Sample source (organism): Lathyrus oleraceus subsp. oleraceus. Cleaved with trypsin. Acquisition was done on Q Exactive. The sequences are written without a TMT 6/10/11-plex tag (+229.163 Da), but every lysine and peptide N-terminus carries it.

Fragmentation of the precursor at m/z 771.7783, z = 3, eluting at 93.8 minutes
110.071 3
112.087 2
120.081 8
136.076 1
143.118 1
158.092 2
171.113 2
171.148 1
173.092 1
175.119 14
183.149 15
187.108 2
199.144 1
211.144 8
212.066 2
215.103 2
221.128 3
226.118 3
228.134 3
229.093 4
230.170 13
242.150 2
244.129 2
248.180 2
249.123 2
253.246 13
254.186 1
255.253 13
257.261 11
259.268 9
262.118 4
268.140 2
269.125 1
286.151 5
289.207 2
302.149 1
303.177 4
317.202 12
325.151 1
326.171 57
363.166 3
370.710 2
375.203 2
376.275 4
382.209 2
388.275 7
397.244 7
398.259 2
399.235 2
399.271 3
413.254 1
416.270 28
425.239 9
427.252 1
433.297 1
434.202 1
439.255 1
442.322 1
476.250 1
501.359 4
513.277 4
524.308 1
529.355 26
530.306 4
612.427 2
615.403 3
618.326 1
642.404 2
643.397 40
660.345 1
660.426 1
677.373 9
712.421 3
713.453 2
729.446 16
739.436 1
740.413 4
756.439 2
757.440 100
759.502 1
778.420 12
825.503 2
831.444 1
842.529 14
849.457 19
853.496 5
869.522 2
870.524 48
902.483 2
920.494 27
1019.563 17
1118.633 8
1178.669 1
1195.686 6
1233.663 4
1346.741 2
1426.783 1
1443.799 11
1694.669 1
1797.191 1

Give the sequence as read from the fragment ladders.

The precursor, m/z 771.7783 with charge state 3+, has neutral mass 2312.313 Da.

From the C-terminus, the y series, with water plus one proton (19.018) as its origin:
y1 175.119: +156.101 = R
y2 303.177: +128.058 = Q
y4 530.306: +227.129 = perhaps A + R, or L/I + N, or Q + V (order unknown)
y5 677.373: +147.067 = F
y6 778.420: +101.047 = T
y7 849.457: +71.037 = A
y8 920.494: +71.037 = A
y9 1019.563: +99.069 = V
y10 1118.633: +99.070 = V
y11 1233.663: +115.030 = D
y12 1346.741: +113.078 = L/I
y13 1443.799: +97.058 = P
From the last y ion to the intact peptide (MH+): 869.52 = a stretch that the mass alone does not identify

Starting from a proton (1.007), the b series reads from the N-terminus:
b1 317.202: +316.195 = S with the terminal +229.16
b2 416.270: +99.068 = V
b3 529.355: +113.085 = L/I
b4 643.397: +114.042 = N
b5 757.440: +114.043 = N
b6 870.524: +113.084 = L/I
b(n) 1195.686: +325.162 = a stretch that the mass alone does not identify

That gives SVLNNLPLDVVAATF(227.129 Da)QR; these steps do not settle the rest. L stands for leucine or isoleucine, which have the same mass.

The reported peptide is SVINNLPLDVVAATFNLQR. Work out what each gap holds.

The gap of 227.129 is NL, calculated 227.127.
Its calculated mass is 2312.306 Da, and the precursor gives 2312.313.

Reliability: very high, 99%
Fragment matches: 175.119 (y1) | 303.177 (y2) | 530.306 (y4) | 677.373 (y5) | 778.420 (y6) | 849.457 (y7) | 920.494 (y8) | 1019.563 (y9) | 1118.633 (y10) | 1233.663 (y11) | 1346.741 (y12) | 1443.799 (y13) | 317.202 (b1) | 416.270 (b2) | 529.355 (b3) | 643.397 (b4) | 757.440 (b5) | 870.524 (b6) | 1195.686 (b9) | 158.092 (y1-NH3) | 286.151 (y2-NH3) | 399.235 (y3-NH3) | 513.277 (y4-NH3) | 660.345 (y5-NH3) | 831.444 (y7-H2O) | 902.483 (y8-H2O) | 398.259 (b2-H2O) | 739.436 (b5-H2O) | 740.413 (b5-NH3) | 853.496 (b6-NH3) | 1178.669 (b9-NH3) | 289.207 (a1) | 388.275 (a2) | 501.359 (a3) | 615.403 (a4) | 729.446 (a5) | 842.529 (a6) | 143.118 (int(VA-CO)) | 171.113 (int(VA)) | 171.148 (int(VV-CO)) | 173.092 (int(AT)) | 183.149 (int(LP-CO)) | 187.108 (int(DV-CO)) | 199.144 (int(VV)) | 211.144 (int(LP)) | 215.103 (int(DV)) | 221.128 (int(TF-CO)) | 226.118 (int(AAT-H2O)) | 228.134 (int(IN)) | 229.093 (int(NN)) | 242.150 (int(LQ)) | 244.129 (int(AAT)) | 249.123 (int(TF)) | 262.118 (int(FN)) | 326.171 (int(PLD)) | 363.166 (int(TFN)) | 375.203 (int(FNL)) | 425.239 (int(PLDV)) | 427.252 (int(LDVV)) | 434.202 (int(ATFN)) | 439.255 (int(LPLD)) | 476.250 (int(TFNL)) | 524.308 (int(PLDVV)) | 112.087 (imm. R-NH3) | 120.081 (imm. F) | 230.170 (intact tag)